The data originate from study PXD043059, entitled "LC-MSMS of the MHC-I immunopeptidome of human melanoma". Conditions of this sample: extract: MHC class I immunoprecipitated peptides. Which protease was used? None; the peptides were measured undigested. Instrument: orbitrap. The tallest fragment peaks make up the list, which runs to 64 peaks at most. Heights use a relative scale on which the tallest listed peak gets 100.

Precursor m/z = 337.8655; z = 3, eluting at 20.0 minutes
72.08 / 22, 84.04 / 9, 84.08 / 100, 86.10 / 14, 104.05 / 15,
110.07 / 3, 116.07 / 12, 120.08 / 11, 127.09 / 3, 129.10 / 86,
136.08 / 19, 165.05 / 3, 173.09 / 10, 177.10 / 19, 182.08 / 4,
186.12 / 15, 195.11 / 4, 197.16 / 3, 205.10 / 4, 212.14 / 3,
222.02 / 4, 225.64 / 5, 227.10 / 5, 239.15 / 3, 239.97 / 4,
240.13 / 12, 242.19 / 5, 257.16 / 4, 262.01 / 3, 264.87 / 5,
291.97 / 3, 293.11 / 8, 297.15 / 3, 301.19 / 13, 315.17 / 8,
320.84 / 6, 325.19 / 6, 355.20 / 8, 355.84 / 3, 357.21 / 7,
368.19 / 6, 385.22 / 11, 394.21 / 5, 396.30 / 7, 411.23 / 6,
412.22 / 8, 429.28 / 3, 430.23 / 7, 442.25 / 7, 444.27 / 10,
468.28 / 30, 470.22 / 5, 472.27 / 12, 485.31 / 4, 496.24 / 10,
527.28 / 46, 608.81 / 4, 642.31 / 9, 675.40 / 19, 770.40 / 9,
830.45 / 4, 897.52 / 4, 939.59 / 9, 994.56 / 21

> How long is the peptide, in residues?
Residue count: 9.

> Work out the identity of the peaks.
  116.07 y1 +P
  173.09 y2 +G
  301.19 y3 +K
  430.23 y4 +E
  527.28 y5 +P
  642.31 y6 +D
  770.40 y7 +K
  442.25 y8²⁺ +L
  242.19 b2 +KL
  485.31 b4 +KD
  412.22 y4-H2O
  468.28 b4-NH3
  297.15 internal EKG-H2O
  315.17 internal EKG
  355.20 internal PEK
  357.21 internal LKD
  470.22 internal KDPE
  84.04 imm. E-H2O
  84.08 imm. K-NH3
  86.10 imm. L/I

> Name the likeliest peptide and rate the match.
1) KLKDPEKGP: 99%

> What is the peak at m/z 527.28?
The ion y5 accounts for m/z 527.28: the last 5 residues (PEKGP), charge 1+.

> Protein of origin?
Negative elongation factor E (NELFE, P18615), residues 95 to 103.

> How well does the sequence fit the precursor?
The m/z should be 337.8660 in theory, so the error is -1.4 ppm.